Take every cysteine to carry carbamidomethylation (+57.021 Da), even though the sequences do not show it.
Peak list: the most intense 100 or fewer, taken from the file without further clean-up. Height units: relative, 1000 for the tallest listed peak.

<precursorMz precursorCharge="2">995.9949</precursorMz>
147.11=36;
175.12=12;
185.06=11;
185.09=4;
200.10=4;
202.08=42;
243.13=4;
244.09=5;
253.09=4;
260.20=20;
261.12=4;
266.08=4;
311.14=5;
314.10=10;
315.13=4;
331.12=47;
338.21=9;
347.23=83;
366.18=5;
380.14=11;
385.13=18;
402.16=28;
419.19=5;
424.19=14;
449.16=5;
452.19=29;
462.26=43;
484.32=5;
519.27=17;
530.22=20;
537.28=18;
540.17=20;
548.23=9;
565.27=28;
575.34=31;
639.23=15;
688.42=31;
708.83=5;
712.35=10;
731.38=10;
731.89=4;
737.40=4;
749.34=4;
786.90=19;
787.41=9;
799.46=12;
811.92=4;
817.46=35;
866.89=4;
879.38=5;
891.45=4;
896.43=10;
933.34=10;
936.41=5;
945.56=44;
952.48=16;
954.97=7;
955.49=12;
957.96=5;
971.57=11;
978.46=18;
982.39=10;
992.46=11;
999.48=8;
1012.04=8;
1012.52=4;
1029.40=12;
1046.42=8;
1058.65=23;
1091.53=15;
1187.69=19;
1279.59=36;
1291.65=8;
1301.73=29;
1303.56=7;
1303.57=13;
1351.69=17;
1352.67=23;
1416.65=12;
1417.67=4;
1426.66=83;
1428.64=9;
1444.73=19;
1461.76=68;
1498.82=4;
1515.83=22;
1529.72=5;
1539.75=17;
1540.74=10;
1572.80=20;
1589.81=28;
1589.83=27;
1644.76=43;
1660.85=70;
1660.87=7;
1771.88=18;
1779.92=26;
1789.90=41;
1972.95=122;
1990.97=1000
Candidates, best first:
* SNEAQCNEIKELLDSLK | 0.99
Modified residues: only the fixed ones
Monoisotopic mass: 1989.9677 Da
Precursor error: +3.8 ppm
Share of listed intensity explained: 71%
Bond coverage: 16 of 16
Protein match: Prefoldin subunit 4 (NEMVEDRAFT_v1g174565, A7SUS0)
Species: Nematostella vectensis
Observed mass: 1989.975 Da
Order not shown by the fragments: none
Assigned peaks:
* 147.11 = y1
* 185.06 = b2-NH3
* 202.08 = b2
* 260.20 = y2
* 314.10 = b3-NH3
* 315.13 = internal NEA
* 331.12 = b3
* 347.23 = y3
* 385.13 = b4-NH3
* 402.16 = b4
* 462.26 = y4
* 484.32 = internal IKEL
* 530.22 = b5
* 575.34 = y5
* 688.42 = y6
* 708.83 = b12++
* 731.38 = y12++
* 786.90 = y13-NH3++
* 787.41 = y13-NH3++ isotope
* 799.46 = y7-H2O
* 817.46 = y7
* 933.34 = b8
* 945.56 = y8
* 952.48 = y16++
* 1029.40 = b9-NH3
* 1046.42 = b9
* 1058.65 = y9
* 1187.69 = y10
* 1301.73 = y11
* 1303.57 = b11
* 1416.65 = b12
* 1417.67 = b12 isotope
* 1444.73 = y12-NH3
* 1461.76 = y12
* 1529.72 = b13
* 1572.80 = y13-NH3
* 1589.83 = y13
* 1644.76 = b14
* 1660.85 = y14
* 1771.88 = y15-H2O
* 1789.90 = y15
* 1990.97 = precursor

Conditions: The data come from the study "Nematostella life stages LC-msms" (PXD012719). The sample is from Nematostella vectensis. Proteolytic enzyme: trypsin. The mass spectrometer was Q Exactive. The peak lists were processed by MaxQuant, which moves fragments of known charge to their 1+ m/z.